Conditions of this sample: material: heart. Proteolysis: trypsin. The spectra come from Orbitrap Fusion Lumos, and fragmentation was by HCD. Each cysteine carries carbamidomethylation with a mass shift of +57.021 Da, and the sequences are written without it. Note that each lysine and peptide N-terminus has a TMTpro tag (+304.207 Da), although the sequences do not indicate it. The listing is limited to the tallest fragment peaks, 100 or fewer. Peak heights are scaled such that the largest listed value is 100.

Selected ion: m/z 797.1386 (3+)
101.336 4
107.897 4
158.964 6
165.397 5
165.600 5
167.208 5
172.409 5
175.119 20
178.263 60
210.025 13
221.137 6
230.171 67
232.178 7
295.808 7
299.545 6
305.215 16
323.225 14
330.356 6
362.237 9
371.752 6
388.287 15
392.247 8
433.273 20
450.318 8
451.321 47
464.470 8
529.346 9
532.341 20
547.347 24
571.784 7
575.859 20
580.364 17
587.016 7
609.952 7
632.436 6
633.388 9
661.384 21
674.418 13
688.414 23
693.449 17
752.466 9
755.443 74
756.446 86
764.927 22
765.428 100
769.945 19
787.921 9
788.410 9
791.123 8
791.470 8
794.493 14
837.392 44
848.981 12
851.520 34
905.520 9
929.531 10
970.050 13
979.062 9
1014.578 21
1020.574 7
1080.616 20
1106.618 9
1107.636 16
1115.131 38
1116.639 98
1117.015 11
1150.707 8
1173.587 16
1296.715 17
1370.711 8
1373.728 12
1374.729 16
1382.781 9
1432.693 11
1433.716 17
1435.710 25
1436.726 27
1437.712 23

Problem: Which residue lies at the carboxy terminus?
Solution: Lysine, written K.

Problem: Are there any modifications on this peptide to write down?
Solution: No, nothing to report.

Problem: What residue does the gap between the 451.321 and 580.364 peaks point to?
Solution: The spacing of 129.043 matches glutamate (E), whose residue mass is 129.043.

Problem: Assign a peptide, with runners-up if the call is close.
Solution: GAVEKGPQYGTLEK [confident]

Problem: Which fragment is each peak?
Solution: 305.22 intact tag, 362.24 b1, 433.27 b2, 451.32 y1, 532.34 b3, 547.35 b5(2+), 575.86 b6(2+), 580.36 y2, 633.39 a4, 661.38 b4, 688.41 b8(2+), 693.45 y3, 769.95 b9(2+), 794.49 y4, 848.98 b11(2+), 851.52 y5, 905.52 b12(2+), 929.53 y11(2+), 970.05 b13(2+), 979.06 y12(2+), 1014.58 y6, 1150.71 b6, 1296.72 y9

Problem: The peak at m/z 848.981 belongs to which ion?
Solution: m/z: 848.981 | Ion: b11(2+) | Description: the first 11 residues (GAVEKGPQYGT), charge 2+